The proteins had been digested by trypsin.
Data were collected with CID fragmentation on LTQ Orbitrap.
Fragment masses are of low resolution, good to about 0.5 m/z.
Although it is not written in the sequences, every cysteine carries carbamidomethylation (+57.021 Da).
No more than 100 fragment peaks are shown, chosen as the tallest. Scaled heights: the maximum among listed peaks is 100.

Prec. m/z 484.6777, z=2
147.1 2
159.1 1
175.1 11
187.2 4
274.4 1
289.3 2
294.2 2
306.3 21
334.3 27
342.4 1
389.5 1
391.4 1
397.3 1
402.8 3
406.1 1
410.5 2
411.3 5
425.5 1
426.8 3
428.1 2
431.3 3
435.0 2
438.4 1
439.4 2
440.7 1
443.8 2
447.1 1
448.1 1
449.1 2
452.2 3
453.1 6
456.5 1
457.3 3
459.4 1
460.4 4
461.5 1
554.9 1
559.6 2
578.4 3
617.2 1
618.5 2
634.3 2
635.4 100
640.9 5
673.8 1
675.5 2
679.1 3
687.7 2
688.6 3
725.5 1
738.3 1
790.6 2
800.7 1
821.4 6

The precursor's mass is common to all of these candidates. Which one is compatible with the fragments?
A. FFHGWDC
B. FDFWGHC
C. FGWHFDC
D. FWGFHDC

Result: D, FWGFHDC.

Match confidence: 99%
Fragment ions: 306.3: a2, 334.3: b2, 411.3: y6++, 431.3: y3, 578.4: y4, 635.4: y5, 675.5: b5, 821.4: y6